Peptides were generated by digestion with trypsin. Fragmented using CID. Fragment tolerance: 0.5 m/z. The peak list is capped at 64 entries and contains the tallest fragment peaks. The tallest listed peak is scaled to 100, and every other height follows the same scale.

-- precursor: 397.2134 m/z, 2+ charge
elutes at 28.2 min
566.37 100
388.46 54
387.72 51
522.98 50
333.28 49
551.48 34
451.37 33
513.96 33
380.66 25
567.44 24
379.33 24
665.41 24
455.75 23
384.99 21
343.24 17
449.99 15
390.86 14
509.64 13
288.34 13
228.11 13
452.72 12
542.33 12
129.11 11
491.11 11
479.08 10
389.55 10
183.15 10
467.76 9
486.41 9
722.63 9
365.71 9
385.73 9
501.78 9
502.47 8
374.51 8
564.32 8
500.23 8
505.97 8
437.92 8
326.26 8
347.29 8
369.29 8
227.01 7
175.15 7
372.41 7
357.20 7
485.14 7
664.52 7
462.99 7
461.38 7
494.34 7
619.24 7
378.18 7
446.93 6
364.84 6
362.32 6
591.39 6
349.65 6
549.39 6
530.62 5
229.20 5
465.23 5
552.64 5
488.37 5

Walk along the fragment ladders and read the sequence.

The precursor's neutral mass is 792.412 Da, given m/z 397.2134 and charge 2+.

y series read C-terminus first; origin at water plus a proton (19.018):
y1 175.15: +156.13 = R
y2 288.34: +113.19 = L/I
y3 451.37: +163.03 = Y
y4 566.37: +115.00 = D
y5 665.41: +99.04 = V
Spacing between the final y ion and MH+: 128.01 = a gap that fits K/Q, or A + G (order open)

b ladder from the N-terminus, baseline proton = 1.007:
b ion 129.11: +128.10 = a gap that fits K/Q, or A + G (order open)
b ion 228.11: +99.00 = V
b ion 343.24: +115.13 = D
b ion 619.24: +276.00 = a gap that fits E + F, or E + M(+15.99), or L/I + Y (order open)
Taking water and the last b ion from MH+ leaves 156.17 = R

What the steps support is [gap 128.10]VDYLR; they leave the rest open. L is written for L/I.

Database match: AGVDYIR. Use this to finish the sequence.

128.10 Da is AG, whose residues add up to 128.059.
Its calculated mass is 792.413 Da, and the precursor gives 792.412.

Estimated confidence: 99%
Fragment matches:
y1 175.15
y2 288.34
y3 451.37
y4 566.37
y5 665.41
y5(2+) 333.28
b2 129.11
b3 228.11
b4 343.24
b6 619.24
y4-NH3 549.39
b5-H2O 488.37
a6 591.39
prec-H2O(2+) 388.46
y4 13C 567.44